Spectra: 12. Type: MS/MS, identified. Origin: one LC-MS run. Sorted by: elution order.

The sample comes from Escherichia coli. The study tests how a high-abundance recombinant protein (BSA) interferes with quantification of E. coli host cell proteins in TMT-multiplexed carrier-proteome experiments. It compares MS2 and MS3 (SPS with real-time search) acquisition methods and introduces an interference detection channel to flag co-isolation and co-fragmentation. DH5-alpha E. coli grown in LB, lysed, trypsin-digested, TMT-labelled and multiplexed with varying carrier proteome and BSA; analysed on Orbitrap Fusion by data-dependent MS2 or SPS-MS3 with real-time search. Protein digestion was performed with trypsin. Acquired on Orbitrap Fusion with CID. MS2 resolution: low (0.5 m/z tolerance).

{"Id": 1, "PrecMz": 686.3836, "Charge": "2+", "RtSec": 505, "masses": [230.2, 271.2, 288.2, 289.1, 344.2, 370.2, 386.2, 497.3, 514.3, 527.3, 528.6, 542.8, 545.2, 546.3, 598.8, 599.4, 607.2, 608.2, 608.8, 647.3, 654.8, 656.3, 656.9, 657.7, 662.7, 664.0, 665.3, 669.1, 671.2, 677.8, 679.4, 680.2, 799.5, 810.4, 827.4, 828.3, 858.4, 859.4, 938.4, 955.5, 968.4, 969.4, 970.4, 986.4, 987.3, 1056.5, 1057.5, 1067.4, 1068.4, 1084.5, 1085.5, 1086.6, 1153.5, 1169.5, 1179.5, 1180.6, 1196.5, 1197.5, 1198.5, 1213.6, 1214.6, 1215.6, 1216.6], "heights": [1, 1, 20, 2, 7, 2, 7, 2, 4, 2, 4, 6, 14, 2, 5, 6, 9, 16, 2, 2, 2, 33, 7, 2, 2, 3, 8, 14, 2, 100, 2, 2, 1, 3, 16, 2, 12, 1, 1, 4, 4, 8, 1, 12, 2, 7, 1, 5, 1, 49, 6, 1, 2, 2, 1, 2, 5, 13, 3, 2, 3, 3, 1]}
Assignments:
288.2 → y2+
545.2 → y4+
858.4 → y7+
986.4 → y8+
386.2 → b1+
514.3 → b2+
827.4 → b5+
955.5 → b6+
1084.5 → b7+
542.8 → b7++
1197.5 → b8+
656.3 → y5-H2O+
968.4 → y8-H2O+
969.4 → y8-NH3+
810.4 → b5-NH3+
1067.4 → b7-NH3+
1056.5 → a7+
1169.5 → a8+
546.3 → y4+ iso1
828.3 → b5+ iso1
859.4 → y7+ iso1
970.4 → y8-NH3+ iso1
987.3 → y8+ iso1
1068.4 → b7-NH3+ iso1
1085.5 → b7+ iso1
1198.5 → b8+ iso1
Candidate: [+229.1629]-RQPSEQELR (confidence 0.99)
Elemental formula: C54[13C]4H99N18[15N]O19
Theoretical neutral mass: 1370.7469 Da
Precursor error: +4.2 ppm
Share of listed intensity explained: 51%
Measured neutral mass: 1370.753 Da

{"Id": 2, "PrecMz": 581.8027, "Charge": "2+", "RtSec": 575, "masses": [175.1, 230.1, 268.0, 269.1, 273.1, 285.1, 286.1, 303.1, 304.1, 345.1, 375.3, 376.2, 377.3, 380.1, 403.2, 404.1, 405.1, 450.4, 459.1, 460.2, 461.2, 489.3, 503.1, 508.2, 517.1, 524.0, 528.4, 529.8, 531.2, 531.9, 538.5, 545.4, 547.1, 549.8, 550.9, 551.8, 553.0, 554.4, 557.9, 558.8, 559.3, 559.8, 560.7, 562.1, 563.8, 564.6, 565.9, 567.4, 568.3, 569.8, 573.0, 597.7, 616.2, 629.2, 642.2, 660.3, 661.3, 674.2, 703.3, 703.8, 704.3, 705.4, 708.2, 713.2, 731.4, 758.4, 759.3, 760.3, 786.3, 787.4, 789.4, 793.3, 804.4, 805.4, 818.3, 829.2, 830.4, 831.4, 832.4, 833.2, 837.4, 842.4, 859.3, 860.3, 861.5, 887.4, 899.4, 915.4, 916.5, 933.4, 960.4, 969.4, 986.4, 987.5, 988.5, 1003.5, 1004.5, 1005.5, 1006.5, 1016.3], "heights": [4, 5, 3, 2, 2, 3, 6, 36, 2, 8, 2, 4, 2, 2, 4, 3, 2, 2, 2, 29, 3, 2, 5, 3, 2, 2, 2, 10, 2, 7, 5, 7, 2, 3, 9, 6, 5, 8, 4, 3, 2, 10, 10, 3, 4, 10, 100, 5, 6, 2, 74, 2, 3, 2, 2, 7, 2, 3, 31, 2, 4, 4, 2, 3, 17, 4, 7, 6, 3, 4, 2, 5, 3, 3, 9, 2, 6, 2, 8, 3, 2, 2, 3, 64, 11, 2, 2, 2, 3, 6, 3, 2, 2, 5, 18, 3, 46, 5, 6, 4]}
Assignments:
175.1 → y1+
303.1 → y2+
703.3 → y6+
818.3 → y7+
345.1 → b1+
460.2 → b2+
660.3 → b4+
731.4 → b5+
860.3 → b6+
988.5 → b7+
285.1 → y2-H2O+
286.1 → y2-NH3+
642.2 → b4-H2O+
842.4 → b6-H2O+
832.4 → a6+
960.4 → a7+
573.0 → precursor-H2O++
461.2 → b2+ iso1
661.3 → b4+ iso1
861.5 → b6+ iso1
Candidate: [+229.1629]-DDLSAEQR (confidence 0.98)
Elemental formula: C44[13C]4H80N13[15N]O19
Theoretical neutral mass: 1161.5829 Da
Precursor error: +6.9 ppm
Share of listed intensity explained: 43%
Measured neutral mass: 1161.591 Da

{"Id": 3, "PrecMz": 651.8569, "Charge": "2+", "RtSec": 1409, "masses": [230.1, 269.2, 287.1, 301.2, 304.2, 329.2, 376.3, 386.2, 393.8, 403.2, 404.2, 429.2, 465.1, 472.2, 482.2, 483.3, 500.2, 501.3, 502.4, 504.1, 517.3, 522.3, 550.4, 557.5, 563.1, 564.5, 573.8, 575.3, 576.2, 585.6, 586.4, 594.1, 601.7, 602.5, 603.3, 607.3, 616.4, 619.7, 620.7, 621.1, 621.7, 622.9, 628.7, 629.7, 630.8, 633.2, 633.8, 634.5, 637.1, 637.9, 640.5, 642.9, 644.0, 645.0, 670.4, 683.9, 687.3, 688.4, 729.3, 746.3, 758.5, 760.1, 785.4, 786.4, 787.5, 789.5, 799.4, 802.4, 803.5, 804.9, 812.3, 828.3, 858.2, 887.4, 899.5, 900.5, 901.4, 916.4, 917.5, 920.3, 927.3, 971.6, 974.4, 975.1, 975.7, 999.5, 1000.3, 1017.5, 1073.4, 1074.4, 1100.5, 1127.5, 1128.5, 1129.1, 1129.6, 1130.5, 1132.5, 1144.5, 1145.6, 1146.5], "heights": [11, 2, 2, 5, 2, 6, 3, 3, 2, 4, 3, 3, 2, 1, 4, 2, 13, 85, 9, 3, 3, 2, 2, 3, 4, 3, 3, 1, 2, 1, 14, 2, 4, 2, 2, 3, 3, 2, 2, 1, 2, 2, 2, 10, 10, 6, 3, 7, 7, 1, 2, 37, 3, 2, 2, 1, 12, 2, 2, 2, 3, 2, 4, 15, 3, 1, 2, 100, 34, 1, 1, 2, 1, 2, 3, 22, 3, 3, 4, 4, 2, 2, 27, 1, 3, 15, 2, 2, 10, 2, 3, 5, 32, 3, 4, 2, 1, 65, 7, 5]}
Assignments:
304.2 → y2+
403.2 → y3+
517.3 → y4+
616.4 → y5+
802.4 → y6+
917.5 → y7+
974.4 → y8+
329.2 → b1+
501.3 → b3+
687.3 → b4+
786.4 → b5+
900.5 → b6+
999.5 → b7+
1128.5 → b8+
500.2 → y4-NH3+
785.4 → y6-NH3+
899.5 → y7-H2O+
301.2 → a1+
642.9 → precursor-H2O++
502.4 → b3+ iso1
688.4 → b4+ iso1
787.5 → b5+ iso1
803.5 → y6+ iso1
901.4 → b6+ iso1
Candidate: [+229.1629]-VGDWVNVER (confidence 0.99)
Elemental formula: C55[13C]4H92N15[15N]O17
Theoretical neutral mass: 1301.6931 Da
Precursor error: +4.7 ppm
Share of listed intensity explained: 60%
Measured neutral mass: 1301.699 Da

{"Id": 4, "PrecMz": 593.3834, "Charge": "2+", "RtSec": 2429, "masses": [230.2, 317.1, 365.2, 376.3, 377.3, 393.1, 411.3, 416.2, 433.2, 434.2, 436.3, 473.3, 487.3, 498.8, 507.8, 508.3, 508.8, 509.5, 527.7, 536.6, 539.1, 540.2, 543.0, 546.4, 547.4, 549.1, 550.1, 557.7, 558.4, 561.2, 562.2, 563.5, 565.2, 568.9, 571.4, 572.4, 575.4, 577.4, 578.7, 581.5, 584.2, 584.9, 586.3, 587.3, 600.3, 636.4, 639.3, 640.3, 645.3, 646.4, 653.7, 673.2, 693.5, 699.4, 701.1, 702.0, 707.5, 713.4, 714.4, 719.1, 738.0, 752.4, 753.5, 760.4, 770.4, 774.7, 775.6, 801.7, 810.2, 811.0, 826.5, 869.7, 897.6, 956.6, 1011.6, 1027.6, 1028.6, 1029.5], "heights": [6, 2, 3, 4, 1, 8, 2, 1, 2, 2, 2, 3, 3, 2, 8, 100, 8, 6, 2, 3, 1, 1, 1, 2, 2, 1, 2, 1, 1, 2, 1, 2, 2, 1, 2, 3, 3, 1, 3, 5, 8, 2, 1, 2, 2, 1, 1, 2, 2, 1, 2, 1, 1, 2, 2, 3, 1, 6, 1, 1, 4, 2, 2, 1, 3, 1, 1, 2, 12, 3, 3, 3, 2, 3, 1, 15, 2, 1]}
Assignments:
473.3 → y5+
699.4 → y7+
770.4 → y8+
487.3 → b3+
713.4 → b5+
826.5 → b6+
897.6 → b7+
572.4 → a4+
584.2 → precursor-H2O++
714.4 → b5+ iso1
Candidate: [+229.1629]-SVALILAGGR (confidence 0.90)
Elemental formula: C50[13C]4H97N14[15N]O14
Theoretical neutral mass: 1184.7444 Da
Precursor error: +6.6 ppm
Share of listed intensity explained: 11%
Measured neutral mass: 1184.752 Da

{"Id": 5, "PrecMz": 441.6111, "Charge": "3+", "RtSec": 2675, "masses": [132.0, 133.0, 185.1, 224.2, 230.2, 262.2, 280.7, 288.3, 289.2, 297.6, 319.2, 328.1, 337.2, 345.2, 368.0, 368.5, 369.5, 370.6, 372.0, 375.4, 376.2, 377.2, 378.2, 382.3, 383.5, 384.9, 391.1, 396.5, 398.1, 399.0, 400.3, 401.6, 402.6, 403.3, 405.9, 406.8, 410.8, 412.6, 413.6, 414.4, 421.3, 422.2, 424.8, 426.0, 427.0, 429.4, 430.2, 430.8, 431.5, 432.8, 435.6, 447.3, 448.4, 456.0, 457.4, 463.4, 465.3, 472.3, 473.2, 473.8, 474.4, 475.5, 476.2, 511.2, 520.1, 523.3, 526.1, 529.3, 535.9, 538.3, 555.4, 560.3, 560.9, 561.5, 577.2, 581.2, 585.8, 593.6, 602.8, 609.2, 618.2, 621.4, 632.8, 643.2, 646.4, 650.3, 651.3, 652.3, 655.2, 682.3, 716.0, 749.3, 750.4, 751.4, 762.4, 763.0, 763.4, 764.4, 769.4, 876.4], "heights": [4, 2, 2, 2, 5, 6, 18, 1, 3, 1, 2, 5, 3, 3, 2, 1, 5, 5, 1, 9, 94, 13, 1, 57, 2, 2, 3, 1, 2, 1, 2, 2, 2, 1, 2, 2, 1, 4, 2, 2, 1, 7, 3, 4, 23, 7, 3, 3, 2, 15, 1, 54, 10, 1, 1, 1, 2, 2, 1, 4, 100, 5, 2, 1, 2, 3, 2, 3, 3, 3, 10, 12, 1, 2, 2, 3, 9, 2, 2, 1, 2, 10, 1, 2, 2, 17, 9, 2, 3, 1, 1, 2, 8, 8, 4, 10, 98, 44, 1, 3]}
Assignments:
376.2 → y1+
447.3 → y2+
560.3 → y3+
280.7 → y3++
337.2 → y4++
473.8 → y7++
650.3 → b4+
763.4 → b5+
382.3 → b5++
876.4 → b6+
474.4 → b7++
448.4 → y2+ iso1
651.3 → b4+ iso1
764.4 → b5+ iso1
Candidate: [+229.1629]-FGSELLAK[+229.1629] (confidence 0.99)
Elemental formula: C56[13C]8H105N11[15N]2O16
Theoretical neutral mass: 1321.8011 Da
Precursor error: +7.8 ppm
Share of listed intensity explained: 64%
Measured neutral mass: 1321.811 Da

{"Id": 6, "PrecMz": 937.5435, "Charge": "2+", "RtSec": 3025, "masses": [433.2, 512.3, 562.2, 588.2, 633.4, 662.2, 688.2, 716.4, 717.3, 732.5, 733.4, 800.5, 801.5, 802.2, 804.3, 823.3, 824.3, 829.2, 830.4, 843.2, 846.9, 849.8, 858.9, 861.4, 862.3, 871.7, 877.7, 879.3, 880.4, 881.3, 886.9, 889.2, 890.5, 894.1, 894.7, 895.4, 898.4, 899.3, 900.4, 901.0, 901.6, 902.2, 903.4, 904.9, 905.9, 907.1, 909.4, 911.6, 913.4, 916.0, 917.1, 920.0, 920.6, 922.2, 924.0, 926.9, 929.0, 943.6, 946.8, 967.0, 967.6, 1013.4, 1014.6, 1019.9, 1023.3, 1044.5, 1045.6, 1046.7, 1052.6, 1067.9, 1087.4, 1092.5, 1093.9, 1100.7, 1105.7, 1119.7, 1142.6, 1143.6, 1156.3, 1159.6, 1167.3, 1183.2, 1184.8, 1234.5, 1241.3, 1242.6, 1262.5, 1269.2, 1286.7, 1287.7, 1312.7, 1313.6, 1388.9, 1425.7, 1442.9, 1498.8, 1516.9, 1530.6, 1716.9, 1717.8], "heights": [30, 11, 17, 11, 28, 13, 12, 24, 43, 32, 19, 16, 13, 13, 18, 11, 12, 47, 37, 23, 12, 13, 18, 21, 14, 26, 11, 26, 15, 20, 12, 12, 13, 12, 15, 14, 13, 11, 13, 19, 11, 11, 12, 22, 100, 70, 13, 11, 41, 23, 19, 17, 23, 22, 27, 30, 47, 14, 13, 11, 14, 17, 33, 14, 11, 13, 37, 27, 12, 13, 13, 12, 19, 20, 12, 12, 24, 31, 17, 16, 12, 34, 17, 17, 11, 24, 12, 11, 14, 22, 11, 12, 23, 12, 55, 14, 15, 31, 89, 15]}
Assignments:
433.2 → y2+
562.2 → y3+
633.4 → y4+
732.5 → y5+
861.4 → y6+
1045.6 → y8+
1286.7 → y10+
588.2 → b3+
716.4 → b4+
1142.6 → b8+
1312.7 → b10+
1498.8 → b12+
929.0 → precursor-H2O++
733.4 → y5+ iso1
862.3 → y6+ iso1
1046.7 → y8+ iso1
Candidate: [+229.1629]-EQTQILAEVAEGK[+229.1629] (confidence 0.99)
Elemental formula: C76[13C]8H142N18[15N]2O27
Theoretical neutral mass: 1873.0562 Da
Precursor error: +8.6 ppm
Share of listed intensity explained: 18%
Measured neutral mass: 1873.072 Da

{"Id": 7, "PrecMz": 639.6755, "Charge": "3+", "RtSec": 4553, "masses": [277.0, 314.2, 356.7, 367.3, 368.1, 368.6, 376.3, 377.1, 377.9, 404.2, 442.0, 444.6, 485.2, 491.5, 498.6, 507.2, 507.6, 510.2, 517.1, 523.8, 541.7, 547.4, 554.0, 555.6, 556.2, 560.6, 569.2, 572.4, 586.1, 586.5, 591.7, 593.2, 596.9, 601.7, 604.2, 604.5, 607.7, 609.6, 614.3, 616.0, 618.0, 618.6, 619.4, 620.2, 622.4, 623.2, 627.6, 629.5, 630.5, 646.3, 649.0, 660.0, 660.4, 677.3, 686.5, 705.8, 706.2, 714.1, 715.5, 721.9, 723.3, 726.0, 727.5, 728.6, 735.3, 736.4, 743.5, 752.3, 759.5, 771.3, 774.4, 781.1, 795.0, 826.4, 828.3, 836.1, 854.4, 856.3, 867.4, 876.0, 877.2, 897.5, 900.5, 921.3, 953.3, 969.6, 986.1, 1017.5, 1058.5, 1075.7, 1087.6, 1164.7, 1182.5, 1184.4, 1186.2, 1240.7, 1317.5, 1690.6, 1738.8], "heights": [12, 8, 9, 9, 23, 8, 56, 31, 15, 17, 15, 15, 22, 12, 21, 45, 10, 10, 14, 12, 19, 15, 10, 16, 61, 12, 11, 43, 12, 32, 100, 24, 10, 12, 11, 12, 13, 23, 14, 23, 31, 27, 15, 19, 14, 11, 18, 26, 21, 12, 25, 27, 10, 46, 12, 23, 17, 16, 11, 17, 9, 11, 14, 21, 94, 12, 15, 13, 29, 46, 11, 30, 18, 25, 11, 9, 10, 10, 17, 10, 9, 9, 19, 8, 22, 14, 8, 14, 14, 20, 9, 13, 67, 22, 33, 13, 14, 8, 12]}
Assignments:
376.3 → y1+
507.2 → y2+
735.3 → y4+
368.6 → y4++
921.3 → y6+
1317.5 → y10+
826.4 → b5+
498.6 → b7++
556.2 → b8++
1182.5 → b9+
591.7 → b9++
705.8 → b11++
771.3 → b12++
620.2 → y3-H2O+
485.2 → b2-H2O+
547.4 → b8-H2O++
572.4 → a3+
736.4 → y4+ iso1
Candidate: [+229.1629]-IC[+57.0215]PPEGLDAPMMK[+229.1629] (confidence 0.99)
Elemental formula: C78[13C]8H143N17[15N]2O23S3
Theoretical neutral mass: 1915.9975 Da
Precursor error: +3.7 ppm
Share of listed intensity explained: 34%
Measured neutral mass: 1916.005 Da

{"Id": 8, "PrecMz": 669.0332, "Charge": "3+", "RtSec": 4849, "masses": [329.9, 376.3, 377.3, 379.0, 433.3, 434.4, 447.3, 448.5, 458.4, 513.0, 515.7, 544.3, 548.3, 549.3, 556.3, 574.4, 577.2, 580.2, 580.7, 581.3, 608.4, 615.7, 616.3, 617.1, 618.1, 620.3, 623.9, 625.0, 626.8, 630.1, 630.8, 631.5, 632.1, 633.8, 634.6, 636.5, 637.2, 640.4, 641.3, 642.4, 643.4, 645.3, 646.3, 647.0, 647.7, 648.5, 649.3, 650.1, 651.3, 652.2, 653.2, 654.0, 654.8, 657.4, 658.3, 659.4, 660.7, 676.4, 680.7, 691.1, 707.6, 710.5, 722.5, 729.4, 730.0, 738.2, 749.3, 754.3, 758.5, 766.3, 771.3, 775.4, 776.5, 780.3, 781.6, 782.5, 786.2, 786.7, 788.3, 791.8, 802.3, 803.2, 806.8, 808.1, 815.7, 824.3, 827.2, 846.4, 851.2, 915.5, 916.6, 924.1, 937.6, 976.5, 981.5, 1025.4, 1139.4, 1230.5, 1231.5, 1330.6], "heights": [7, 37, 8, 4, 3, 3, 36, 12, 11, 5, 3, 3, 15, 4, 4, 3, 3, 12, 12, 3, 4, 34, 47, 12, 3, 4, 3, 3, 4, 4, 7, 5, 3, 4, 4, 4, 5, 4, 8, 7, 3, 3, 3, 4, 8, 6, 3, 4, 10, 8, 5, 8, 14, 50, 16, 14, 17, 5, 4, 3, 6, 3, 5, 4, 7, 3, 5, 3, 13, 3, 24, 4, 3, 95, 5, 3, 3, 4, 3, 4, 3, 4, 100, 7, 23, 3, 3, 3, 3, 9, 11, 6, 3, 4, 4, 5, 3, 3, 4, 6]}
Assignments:
376.3 → y1+
447.3 → y2+
548.3 → y3+
676.4 → y4+
775.4 → y5+
846.4 → y6+
802.3 → b5+
915.5 → b6+
458.4 → b6++
580.2 → b8++
1230.5 → b9+
616.3 → b9++
780.3 → b12++
815.7 → b13++
758.5 → y5-NH3+
806.8 → b13-H2O++
771.3 → b12-H2O++ or b12-NH3++
377.3 → y1+ iso1
549.3 → y3+ iso1
Candidate: [+229.1629]-SPQEMIDEAVQTAK[+229.1629] (confidence 0.90)
Elemental formula: C80[13C]8H147N19[15N]2O29S
Theoretical neutral mass: 2004.0603 Da
Precursor error: +8.7 ppm
Share of listed intensity explained: 48%
Measured neutral mass: 2004.078 Da

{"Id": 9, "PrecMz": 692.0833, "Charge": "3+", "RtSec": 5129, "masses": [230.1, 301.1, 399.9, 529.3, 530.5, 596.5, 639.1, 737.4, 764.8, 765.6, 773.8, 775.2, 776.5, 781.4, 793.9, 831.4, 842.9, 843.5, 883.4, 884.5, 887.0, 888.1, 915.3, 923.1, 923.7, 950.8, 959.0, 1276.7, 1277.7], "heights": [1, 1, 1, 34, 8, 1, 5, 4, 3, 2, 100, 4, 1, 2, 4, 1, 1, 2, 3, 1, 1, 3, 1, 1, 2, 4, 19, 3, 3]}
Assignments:
883.4 → y9+
1276.7 → y13+
639.1 → y13++
773.8 → y15++
301.1 → b1+
529.3 → b3+
737.4 → b12++
793.9 → b13++
950.8 → b17++
530.5 → b3+ iso1
884.5 → y9+ iso1
1277.7 → y13+ iso1
Candidate: [+229.1629]-ALDIRPPAQPLALVSGAR (confidence 0.99)
Elemental formula: C90[13C]4H161N26[15N]O25
Theoretical neutral mass: 2073.2261 Da
Precursor error: +0.9 ppm
Share of listed intensity explained: 79%
Measured neutral mass: 2073.228 Da

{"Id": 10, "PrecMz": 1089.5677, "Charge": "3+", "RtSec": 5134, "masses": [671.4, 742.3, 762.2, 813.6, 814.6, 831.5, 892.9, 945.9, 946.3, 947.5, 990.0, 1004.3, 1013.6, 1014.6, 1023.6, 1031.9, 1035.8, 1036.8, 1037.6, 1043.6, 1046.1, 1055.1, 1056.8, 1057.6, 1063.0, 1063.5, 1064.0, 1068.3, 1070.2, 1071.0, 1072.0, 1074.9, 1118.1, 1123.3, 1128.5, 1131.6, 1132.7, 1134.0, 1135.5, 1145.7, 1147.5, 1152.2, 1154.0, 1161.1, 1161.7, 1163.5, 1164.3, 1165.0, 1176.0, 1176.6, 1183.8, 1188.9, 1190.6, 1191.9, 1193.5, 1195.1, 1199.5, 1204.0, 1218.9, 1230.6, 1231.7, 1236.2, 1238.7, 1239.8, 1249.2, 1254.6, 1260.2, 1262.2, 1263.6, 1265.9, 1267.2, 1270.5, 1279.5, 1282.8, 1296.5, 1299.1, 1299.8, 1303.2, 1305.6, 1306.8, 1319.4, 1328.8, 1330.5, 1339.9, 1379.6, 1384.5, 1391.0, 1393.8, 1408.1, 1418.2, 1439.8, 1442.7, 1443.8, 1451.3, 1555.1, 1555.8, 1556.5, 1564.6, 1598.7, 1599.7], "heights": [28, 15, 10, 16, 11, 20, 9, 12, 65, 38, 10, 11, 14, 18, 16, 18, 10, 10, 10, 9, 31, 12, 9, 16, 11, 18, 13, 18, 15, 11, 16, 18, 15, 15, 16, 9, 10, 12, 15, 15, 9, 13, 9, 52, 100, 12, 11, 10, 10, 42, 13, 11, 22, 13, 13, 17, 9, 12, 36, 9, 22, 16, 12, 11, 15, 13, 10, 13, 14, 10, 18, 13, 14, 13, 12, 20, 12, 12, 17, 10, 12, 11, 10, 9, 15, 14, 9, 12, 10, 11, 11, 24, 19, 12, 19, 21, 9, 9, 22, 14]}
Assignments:
671.4 → y7+
742.3 → y8+
1013.6 → y11+
1176.6 → y12+
1305.6 → y13+
1442.7 → y14+
1555.8 → y15+
1161.1 → y23++
1218.9 → y24++
831.5 → b6+
946.3 → b7+
1043.6 → b8+
1199.5 → b10+
1598.7 → b14+
1046.1 → b18++
1418.2 → b26++
1443.8 → y14+ iso1
1599.7 → b14+ iso1
Candidate: [+229.1629]-ASINTDDPGVQGVDIIHEYTVAAPAAGLSR (confidence 0.99)
Elemental formula: C139[13C]4H229N38[15N]O48
Theoretical neutral mass: 3265.6782 Da
Precursor error: +0.9 ppm
Share of listed intensity explained: 28%
Measured neutral mass: 3265.681 Da

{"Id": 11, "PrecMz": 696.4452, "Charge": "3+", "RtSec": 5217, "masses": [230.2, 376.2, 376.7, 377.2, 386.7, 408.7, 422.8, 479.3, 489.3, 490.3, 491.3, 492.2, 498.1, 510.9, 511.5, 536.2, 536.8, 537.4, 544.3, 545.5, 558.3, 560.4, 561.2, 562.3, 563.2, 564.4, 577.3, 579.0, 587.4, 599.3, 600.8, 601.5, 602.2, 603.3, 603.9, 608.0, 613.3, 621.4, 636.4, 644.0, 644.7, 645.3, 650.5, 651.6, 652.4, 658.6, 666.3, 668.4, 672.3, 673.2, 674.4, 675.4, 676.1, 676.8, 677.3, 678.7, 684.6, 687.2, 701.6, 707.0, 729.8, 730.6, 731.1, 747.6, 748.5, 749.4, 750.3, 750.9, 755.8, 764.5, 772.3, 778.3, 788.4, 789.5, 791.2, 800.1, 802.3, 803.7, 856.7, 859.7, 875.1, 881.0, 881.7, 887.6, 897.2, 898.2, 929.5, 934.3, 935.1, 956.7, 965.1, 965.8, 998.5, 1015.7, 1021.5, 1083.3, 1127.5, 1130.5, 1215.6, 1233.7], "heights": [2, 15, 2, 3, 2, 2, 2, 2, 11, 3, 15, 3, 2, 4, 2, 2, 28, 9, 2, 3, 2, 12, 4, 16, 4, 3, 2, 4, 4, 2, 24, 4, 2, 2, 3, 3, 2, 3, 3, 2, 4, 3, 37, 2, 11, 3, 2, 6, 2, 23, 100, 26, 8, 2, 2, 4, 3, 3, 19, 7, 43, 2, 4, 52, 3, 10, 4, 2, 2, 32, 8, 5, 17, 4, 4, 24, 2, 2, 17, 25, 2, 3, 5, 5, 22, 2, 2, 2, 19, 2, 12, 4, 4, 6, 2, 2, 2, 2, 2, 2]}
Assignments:
376.2 → y1+
489.3 → y2+
560.4 → y3+
675.4 → y4+
788.4 → y5+
887.6 → y6+
1015.7 → y7+
587.4 → b1+
422.8 → b4++
536.8 → b6++
600.8 → b7++
650.5 → b8++
707.0 → b9++
764.5 → b10++
800.1 → b11++
856.7 → b12++
998.5 → y7-NH3+
490.3 → y2+ iso1
561.2 → y3+ iso1
789.5 → y5+ iso1
Candidate: [+229.1629]-K[+229.1629]TGVLDQVLDALK[+229.1629] (confidence 0.99)
Elemental formula: C86[13C]12H170N19[15N]3O26
Theoretical neutral mass: 2086.2970 Da
Precursor error: +8.0 ppm
Share of listed intensity explained: 33%
Measured neutral mass: 2086.314 Da

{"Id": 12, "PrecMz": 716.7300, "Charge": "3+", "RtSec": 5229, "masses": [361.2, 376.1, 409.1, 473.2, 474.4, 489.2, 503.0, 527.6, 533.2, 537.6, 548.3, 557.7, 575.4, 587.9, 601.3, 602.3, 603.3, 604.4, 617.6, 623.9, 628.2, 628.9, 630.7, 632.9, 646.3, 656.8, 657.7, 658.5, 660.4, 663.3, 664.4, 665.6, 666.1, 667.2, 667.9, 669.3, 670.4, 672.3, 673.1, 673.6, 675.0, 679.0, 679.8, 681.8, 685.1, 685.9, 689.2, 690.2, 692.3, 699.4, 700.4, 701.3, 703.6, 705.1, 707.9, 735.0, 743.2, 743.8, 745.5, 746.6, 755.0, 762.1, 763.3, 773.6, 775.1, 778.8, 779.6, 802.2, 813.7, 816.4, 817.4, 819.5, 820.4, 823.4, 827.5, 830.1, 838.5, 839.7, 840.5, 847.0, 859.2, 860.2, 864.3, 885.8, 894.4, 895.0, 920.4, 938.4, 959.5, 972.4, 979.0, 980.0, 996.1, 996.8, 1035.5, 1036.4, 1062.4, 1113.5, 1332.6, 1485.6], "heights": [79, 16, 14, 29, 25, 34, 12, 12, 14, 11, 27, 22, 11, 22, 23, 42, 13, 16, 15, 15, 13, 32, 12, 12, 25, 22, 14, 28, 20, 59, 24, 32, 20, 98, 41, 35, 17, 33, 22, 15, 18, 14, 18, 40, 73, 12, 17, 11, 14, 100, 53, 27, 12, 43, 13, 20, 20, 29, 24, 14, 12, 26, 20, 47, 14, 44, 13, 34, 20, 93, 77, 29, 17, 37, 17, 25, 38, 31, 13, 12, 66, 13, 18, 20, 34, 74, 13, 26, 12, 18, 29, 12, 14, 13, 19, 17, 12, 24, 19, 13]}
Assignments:
361.2 → y3+
503.0 → y5+
663.3 → y6+
762.1 → y7+
819.5 → y8+
920.4 → y9+
1035.5 → y10+
1332.6 → y13+
667.2 → y13++
669.3 → b4+
816.4 → b5+
1113.5 → b8+
665.6 → b10++
823.4 → b13++
859.2 → b14++
894.4 → b15++
685.1 → b11-H2O++
664.4 → y6+ iso1
670.4 → b4+ iso1
820.4 → y8+ iso1
Candidate: [+229.1629]-VLNIFPSIDTGVC[+57.0215]AASVR (confidence 0.99)
Elemental formula: C92[13C]4H159N24[15N]O28S
Theoretical neutral mass: 2147.1612 Da
Precursor error: +3.3 ppm
Share of listed intensity explained: 30%
Measured neutral mass: 2147.168 Da